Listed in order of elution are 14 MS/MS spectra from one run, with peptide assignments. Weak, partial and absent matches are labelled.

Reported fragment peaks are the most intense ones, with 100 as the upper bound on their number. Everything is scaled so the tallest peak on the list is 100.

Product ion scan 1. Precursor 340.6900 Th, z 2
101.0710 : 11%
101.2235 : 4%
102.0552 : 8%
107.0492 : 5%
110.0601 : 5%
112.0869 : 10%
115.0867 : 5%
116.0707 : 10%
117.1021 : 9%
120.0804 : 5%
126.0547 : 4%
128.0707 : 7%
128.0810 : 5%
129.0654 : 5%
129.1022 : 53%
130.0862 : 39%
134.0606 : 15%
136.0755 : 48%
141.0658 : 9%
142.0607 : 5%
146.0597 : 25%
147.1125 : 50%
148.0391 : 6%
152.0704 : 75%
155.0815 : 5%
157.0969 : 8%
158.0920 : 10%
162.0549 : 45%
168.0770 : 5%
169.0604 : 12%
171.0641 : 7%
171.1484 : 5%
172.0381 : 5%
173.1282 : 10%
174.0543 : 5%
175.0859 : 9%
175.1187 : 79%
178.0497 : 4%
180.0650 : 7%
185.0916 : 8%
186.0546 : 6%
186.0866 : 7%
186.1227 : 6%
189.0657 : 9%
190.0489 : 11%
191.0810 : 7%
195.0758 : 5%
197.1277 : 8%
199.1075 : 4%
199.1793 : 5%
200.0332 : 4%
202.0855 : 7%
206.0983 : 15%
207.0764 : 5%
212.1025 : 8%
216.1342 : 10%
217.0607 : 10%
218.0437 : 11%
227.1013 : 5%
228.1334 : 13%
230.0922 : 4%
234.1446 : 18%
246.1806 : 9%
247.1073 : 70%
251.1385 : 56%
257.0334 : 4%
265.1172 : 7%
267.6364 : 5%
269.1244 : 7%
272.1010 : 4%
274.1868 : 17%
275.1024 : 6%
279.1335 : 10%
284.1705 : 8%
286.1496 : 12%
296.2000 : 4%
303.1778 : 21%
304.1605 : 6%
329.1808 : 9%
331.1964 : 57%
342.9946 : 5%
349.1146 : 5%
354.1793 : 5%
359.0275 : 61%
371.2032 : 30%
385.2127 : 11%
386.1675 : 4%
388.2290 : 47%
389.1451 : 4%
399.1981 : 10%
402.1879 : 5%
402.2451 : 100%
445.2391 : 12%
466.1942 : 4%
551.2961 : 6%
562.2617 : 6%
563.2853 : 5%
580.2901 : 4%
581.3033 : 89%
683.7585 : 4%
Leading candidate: unidentified

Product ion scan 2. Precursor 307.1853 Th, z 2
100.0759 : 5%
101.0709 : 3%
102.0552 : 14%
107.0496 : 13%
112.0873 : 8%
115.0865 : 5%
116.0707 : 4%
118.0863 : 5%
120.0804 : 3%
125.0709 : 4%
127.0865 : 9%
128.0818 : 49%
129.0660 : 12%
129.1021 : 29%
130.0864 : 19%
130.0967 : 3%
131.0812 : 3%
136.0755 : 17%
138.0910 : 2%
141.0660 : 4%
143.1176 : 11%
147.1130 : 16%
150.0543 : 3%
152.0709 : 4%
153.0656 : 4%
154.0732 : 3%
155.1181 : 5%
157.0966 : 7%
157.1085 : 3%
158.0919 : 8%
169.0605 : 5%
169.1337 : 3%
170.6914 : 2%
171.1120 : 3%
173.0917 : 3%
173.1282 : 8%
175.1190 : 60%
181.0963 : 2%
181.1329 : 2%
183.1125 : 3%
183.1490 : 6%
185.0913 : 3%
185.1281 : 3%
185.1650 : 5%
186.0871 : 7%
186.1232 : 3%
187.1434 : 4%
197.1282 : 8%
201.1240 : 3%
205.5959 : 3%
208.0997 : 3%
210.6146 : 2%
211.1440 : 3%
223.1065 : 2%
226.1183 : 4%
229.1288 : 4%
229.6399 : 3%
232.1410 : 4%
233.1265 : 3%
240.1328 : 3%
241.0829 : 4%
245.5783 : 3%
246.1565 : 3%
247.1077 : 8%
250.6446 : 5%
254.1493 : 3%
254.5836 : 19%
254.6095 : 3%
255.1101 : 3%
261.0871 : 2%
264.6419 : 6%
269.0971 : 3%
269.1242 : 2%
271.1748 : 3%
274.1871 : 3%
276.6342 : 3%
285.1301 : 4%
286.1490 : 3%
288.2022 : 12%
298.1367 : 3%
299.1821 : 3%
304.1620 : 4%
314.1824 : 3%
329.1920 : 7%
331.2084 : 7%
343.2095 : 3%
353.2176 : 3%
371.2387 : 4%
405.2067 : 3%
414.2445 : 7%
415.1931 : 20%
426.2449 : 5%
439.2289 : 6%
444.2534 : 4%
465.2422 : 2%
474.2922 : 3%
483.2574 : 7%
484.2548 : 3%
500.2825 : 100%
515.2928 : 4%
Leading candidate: none found

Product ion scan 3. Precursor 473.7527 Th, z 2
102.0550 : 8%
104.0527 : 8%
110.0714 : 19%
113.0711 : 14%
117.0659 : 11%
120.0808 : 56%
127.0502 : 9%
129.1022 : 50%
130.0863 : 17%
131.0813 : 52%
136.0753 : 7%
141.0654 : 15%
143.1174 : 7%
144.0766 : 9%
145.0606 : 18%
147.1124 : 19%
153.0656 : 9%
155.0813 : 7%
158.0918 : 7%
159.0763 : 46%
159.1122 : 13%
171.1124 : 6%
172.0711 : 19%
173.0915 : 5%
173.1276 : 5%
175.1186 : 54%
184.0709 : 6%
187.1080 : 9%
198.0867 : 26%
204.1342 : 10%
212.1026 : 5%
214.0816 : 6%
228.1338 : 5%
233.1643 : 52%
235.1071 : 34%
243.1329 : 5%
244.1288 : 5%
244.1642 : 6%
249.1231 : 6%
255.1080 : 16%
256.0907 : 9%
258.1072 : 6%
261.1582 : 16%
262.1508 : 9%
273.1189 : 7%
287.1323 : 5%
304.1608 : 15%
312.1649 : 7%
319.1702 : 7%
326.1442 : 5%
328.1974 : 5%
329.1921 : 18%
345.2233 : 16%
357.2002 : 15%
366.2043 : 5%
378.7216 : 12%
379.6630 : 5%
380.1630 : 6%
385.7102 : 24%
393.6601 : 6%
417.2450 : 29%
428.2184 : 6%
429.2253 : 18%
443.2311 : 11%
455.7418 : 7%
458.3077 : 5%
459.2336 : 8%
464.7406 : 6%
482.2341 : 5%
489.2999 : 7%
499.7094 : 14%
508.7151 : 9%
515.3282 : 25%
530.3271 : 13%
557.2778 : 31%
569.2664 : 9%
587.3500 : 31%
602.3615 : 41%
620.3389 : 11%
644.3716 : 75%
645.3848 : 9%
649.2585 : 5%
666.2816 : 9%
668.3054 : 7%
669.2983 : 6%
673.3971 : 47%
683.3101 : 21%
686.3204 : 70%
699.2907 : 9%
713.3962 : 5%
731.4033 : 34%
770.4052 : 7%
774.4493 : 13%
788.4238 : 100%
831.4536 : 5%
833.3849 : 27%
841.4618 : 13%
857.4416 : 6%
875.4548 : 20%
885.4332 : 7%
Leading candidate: ASGSTIPASR
How sure: high
Formula: C38H67N13O15
Theoretical neutral mass: 945.4880 Da
Peak labels: a2 131.0813, b2-18 141.0654, y1-17 158.0918, b2 159.0763, y1 175.1186, b3-18 198.0867, y2 262.1508, y7-18(2+) 357.2002, y7(2+) 366.2043, y8-18(2+) 385.7102, y9-18(2+) 429.2253, p-18(2+) 464.7406, y6 644.3716, y7-18 713.3962, y7 731.4033, y8 788.4238, y9-18 857.4416, y9 875.4548

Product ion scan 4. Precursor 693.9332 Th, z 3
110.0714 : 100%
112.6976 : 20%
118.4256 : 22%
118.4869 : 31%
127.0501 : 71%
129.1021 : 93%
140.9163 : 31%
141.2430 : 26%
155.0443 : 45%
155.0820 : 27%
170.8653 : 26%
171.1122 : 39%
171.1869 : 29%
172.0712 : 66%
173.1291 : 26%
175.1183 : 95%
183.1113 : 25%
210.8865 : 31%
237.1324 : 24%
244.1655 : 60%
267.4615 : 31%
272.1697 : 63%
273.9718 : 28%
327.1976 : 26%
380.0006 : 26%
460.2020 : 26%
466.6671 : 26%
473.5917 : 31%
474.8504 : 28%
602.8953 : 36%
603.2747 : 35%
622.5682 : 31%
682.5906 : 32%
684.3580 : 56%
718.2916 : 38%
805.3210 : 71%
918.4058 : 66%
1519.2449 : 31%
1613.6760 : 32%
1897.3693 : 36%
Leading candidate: no reliable match

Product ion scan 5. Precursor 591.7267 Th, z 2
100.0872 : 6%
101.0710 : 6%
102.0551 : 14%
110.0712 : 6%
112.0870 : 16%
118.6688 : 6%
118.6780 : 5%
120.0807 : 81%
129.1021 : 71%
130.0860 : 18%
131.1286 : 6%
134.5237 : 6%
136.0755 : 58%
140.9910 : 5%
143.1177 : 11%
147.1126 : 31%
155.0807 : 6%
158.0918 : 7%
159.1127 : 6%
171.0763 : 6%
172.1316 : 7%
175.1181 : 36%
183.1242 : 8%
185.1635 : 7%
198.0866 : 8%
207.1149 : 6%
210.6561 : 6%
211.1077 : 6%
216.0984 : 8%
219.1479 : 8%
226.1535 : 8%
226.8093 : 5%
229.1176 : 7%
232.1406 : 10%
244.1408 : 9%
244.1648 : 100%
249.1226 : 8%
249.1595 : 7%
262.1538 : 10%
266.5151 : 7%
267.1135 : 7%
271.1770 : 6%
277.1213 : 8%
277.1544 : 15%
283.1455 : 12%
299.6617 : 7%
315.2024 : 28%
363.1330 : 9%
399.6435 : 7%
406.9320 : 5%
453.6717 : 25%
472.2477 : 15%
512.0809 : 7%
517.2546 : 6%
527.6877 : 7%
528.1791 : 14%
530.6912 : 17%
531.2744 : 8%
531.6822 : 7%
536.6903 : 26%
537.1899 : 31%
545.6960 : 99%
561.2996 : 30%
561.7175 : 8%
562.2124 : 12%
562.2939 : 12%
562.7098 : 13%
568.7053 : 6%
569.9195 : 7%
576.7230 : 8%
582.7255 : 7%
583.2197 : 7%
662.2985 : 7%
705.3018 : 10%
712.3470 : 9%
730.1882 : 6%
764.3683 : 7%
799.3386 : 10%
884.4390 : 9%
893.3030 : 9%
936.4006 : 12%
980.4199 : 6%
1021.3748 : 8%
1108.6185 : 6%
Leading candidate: no reliable match

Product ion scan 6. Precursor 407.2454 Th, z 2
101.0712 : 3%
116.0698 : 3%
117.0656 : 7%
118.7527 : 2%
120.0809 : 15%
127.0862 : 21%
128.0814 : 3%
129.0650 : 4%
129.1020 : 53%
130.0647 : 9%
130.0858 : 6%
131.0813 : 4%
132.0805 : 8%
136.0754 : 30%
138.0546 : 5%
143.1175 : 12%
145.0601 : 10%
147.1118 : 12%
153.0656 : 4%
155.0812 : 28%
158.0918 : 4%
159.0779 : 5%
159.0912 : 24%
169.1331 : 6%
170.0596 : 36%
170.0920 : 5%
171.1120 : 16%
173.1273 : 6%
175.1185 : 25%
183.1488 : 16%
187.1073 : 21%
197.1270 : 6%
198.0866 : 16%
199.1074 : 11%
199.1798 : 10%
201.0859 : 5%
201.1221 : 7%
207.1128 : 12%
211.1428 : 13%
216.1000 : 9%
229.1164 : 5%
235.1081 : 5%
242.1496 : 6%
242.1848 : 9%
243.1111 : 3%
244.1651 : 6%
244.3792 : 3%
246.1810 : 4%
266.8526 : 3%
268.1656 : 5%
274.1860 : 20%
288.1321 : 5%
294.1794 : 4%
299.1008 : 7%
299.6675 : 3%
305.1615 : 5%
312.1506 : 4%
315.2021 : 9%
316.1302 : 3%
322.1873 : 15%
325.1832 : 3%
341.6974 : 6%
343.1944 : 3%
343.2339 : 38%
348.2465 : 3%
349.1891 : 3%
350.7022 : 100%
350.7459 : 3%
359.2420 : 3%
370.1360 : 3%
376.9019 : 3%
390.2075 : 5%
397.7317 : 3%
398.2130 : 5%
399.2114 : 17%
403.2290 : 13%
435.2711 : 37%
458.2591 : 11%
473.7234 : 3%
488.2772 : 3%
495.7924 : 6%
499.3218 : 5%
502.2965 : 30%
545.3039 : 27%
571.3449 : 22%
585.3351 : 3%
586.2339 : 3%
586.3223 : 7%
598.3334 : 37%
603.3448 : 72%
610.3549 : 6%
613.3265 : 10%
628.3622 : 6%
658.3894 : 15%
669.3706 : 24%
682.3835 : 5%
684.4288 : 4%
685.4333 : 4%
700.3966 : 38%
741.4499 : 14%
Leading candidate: LPTVEVR
How sure: high
Formula: C36H64N10O11
Theoretical neutral mass: 812.4756 Da
Peak labels: y1-17 158.0918, y1 175.1185, a2 183.1488, b2 211.1428, y2 274.1860, b3-18 294.1794, y6-18(2+) 341.6974, y6(2+) 350.7022, y3 403.2290, y4 502.2965, y5-18 585.3351, y5-17 586.3223, y5 603.3448, y6-18 682.3835, y6 700.3966

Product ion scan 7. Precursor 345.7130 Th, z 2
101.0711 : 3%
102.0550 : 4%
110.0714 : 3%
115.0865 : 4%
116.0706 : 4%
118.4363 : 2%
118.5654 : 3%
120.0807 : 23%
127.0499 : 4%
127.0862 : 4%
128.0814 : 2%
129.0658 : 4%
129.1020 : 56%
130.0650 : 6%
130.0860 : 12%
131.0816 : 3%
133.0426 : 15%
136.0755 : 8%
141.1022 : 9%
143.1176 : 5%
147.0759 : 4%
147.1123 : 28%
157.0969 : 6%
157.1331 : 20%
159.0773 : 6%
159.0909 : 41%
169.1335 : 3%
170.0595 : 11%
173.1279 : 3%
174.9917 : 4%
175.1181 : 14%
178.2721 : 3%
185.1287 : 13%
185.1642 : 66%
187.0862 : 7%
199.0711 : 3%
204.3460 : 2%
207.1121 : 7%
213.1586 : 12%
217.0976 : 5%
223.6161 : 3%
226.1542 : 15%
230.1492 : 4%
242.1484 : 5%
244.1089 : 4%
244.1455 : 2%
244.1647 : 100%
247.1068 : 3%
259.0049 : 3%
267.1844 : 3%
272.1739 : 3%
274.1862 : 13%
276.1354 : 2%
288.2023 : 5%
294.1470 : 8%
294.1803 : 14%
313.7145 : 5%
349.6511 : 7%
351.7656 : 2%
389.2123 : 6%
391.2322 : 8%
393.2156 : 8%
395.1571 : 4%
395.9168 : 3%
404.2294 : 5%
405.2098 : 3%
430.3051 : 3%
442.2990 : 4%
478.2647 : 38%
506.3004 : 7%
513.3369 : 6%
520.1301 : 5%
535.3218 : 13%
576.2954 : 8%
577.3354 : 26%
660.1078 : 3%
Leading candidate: unknown

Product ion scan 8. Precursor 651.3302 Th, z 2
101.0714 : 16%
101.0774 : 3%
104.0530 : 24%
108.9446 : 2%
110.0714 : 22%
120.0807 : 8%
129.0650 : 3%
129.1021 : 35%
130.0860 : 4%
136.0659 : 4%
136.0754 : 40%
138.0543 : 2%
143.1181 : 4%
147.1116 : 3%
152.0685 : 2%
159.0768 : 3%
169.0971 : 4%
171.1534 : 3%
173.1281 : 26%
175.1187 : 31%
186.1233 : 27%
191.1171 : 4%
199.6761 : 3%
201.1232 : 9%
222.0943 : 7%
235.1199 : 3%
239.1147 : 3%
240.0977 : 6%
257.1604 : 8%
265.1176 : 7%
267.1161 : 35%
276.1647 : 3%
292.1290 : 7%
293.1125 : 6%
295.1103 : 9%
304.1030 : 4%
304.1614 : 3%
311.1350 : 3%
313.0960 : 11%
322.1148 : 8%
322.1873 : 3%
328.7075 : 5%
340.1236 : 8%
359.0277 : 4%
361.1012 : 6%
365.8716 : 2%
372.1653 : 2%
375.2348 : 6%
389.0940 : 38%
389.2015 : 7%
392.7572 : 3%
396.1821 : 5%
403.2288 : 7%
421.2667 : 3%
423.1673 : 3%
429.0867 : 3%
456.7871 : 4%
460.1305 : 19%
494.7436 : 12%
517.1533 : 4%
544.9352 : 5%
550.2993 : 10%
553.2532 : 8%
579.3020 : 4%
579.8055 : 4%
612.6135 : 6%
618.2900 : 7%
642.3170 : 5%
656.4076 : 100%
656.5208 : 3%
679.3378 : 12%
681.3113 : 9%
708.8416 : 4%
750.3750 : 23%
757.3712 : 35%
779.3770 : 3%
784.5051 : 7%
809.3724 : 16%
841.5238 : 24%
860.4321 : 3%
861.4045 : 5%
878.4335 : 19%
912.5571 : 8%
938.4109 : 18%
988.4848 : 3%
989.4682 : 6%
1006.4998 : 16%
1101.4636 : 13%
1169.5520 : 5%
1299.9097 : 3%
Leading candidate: no reliable match
Part of the spectrum fits: MYQQAEFVER (2+), giving y1 175.1187, b2 295.1103, y2 304.1614, y3 403.2288, b3 423.1673, y4 550.2993, y5 679.3378, y6 750.3750, y7 878.4335, y8 1006.4998, y9 1169.5520

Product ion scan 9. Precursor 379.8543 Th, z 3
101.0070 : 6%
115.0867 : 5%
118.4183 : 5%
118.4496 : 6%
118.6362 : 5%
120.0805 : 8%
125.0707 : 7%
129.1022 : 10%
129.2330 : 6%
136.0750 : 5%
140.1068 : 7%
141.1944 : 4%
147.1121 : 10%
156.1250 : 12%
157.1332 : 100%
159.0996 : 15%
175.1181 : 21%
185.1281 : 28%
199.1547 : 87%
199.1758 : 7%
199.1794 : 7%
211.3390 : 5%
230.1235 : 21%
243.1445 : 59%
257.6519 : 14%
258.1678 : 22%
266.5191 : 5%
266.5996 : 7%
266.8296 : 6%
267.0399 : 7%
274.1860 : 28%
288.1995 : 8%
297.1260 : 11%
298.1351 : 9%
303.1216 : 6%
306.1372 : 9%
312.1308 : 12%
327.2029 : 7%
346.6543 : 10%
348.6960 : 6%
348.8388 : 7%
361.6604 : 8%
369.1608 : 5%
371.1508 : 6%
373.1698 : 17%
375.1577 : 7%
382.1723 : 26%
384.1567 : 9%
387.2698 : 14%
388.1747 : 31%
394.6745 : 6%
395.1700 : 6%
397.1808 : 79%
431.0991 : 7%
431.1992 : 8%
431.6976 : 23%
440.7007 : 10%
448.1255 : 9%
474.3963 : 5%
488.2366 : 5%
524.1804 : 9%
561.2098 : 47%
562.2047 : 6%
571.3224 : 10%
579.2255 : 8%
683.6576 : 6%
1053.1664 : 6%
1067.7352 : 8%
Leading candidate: no reliable match

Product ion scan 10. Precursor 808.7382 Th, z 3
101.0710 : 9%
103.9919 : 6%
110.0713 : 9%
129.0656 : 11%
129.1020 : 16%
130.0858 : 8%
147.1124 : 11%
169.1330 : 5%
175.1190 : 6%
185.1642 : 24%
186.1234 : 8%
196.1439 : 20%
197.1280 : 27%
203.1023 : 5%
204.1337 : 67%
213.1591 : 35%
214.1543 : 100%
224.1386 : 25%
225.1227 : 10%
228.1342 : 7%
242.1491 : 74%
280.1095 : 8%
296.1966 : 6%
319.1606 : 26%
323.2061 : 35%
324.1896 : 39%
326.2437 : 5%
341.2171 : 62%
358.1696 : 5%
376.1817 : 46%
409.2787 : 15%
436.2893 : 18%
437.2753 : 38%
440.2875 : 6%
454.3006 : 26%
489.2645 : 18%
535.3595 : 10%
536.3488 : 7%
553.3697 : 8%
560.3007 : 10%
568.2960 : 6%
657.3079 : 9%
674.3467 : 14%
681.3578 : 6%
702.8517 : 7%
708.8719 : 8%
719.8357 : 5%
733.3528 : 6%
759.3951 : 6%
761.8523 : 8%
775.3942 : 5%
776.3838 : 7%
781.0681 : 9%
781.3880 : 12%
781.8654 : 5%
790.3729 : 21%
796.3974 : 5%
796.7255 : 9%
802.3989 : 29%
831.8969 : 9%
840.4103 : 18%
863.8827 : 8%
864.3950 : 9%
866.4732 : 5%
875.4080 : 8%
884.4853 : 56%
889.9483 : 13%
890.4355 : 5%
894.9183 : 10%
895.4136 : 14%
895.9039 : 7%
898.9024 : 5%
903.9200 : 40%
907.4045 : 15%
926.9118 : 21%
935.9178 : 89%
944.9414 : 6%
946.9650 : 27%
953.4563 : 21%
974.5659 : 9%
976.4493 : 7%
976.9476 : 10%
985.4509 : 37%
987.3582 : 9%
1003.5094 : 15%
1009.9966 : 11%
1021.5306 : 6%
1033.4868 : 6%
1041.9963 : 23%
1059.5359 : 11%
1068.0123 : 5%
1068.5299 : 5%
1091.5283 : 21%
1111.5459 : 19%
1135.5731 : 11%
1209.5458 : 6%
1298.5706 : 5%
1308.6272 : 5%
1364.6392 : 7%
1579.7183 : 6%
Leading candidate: TTSEINVQISTLETSESTRGDR
How sure: high
Formula: C97H166N30O42
Theoretical neutral mass: 2423.1776 Da
Peak labels: Q immonium 101.0710, y1 175.1190, b2 203.1023, y13(2+) 719.8357, y14(2+) 776.3838, y15-17(2+) 831.8969, y15(2+) 840.4103, y16(2+) 889.9483, y17(2+) 946.9650, y18(2+) 1003.5094, b20(2+) 1068.0123, y20(2+) 1111.5459

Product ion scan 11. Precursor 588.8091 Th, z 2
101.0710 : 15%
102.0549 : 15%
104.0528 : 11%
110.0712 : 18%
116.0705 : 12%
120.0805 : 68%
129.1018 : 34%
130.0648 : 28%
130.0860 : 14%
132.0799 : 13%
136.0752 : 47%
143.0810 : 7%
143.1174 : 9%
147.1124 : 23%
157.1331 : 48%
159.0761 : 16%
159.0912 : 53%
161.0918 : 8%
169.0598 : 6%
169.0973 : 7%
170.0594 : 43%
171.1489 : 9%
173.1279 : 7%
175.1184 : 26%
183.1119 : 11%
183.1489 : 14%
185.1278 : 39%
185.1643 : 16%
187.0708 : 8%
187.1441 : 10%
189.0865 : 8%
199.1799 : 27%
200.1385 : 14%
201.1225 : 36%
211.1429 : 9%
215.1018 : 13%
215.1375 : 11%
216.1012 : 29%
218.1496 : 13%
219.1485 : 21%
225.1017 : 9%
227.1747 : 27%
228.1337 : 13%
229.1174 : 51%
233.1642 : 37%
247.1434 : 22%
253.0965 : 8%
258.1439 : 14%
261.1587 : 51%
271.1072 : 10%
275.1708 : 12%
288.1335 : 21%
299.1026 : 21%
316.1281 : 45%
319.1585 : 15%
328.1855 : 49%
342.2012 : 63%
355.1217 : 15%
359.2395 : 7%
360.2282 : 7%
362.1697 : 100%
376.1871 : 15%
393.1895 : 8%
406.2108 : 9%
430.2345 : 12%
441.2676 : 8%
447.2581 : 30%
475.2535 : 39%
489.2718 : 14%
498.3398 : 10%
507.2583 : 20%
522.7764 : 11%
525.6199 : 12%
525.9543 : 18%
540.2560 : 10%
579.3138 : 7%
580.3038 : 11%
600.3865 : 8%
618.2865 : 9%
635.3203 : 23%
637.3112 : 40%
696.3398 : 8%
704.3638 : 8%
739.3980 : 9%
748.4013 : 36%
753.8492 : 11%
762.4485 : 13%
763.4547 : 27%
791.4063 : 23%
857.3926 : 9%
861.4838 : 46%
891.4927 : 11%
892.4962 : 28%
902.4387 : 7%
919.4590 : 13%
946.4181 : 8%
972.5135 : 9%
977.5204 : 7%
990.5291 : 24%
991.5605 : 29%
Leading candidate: WEILQTMQK
How sure: very high
Formula: C53H85N13O15S
Theoretical neutral mass: 1175.6009 Da
Peak labels: Q immonium 101.0710, E immonium 102.0549, M immonium 104.0528, y1-18 129.1018, y1-17 130.0860, y1 147.1124, W immonium 159.0912, y2-17 258.1439, y2 275.1708, a2 288.1335, b2 316.1281, y3 406.2108, y4 507.2583, y5-17 618.2865, y5 635.3203, y6 748.4013, y7 861.4838, b7 902.4387, y8-18 972.5135, y8 990.5291

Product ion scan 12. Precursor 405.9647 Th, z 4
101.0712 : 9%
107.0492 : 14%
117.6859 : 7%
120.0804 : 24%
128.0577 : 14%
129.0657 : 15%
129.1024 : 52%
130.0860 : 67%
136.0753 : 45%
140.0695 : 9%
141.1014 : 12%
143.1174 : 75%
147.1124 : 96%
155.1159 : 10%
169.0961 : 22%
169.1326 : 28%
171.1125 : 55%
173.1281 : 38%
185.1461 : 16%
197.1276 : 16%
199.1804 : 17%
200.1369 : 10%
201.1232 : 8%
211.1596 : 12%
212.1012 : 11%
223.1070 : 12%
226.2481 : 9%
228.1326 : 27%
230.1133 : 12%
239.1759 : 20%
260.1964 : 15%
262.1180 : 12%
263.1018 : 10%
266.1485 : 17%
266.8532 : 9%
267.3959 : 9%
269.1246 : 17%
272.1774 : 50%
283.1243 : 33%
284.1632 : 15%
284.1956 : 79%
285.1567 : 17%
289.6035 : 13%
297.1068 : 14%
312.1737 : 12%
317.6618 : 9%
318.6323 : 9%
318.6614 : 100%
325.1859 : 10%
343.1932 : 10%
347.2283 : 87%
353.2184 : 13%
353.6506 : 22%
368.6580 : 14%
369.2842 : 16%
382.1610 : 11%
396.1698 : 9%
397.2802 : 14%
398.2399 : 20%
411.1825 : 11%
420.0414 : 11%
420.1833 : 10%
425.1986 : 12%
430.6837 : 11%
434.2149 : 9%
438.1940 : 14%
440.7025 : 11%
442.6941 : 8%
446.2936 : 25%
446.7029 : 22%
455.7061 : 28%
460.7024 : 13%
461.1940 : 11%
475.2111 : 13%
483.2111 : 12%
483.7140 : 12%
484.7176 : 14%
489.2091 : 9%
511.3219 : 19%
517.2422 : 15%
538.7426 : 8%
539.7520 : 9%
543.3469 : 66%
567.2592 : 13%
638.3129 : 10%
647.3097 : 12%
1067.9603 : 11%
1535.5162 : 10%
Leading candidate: unassigned

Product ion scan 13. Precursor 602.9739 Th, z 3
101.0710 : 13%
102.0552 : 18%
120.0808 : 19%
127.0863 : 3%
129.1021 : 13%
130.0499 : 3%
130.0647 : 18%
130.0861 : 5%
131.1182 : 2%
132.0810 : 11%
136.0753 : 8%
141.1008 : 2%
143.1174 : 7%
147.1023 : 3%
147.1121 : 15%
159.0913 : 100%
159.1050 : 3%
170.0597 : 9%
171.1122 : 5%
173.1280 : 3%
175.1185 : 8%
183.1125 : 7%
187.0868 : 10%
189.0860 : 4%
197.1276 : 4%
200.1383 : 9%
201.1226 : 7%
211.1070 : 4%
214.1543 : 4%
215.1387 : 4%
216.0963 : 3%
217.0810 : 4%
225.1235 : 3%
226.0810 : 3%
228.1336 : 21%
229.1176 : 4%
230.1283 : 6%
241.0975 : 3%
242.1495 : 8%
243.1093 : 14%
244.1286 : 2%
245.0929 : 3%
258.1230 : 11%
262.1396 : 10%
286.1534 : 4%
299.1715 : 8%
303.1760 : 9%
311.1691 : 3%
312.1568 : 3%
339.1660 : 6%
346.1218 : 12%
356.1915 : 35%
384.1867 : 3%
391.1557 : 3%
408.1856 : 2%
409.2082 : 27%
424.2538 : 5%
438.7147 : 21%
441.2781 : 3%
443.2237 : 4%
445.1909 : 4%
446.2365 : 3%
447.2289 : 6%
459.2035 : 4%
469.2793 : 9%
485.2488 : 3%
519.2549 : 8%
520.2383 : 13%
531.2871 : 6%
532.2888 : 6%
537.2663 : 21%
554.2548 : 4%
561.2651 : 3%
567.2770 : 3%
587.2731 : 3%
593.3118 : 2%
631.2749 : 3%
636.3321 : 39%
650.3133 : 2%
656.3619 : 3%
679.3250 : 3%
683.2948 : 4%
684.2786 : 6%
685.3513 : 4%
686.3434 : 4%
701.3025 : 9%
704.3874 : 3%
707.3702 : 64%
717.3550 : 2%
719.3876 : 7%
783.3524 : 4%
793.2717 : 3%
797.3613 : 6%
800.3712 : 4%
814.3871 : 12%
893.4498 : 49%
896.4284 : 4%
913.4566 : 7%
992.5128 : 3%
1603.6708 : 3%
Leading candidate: unidentified

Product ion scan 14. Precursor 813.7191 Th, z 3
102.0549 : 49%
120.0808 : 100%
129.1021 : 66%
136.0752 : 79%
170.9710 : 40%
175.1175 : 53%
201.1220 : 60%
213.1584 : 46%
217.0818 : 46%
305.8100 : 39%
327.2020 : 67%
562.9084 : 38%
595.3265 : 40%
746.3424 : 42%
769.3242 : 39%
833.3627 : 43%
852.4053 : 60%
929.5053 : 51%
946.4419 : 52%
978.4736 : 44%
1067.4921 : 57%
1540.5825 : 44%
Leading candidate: not identified

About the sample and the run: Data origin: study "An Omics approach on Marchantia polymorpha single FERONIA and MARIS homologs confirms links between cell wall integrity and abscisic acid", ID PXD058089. In terms of species, the sample is from Marchantia polymorpha. Recorded for this sample: run type: fraction series; material: thallus with rhizoids; pooled conditions: Tak-1, Tak-2, Mpfer-1, Mpmri-1; extract: strong cation exchange fractionation; fraction: SCX fraction 7. Protein digestion was performed with trypsin. Instrument: Q Exactive Plus, HCD.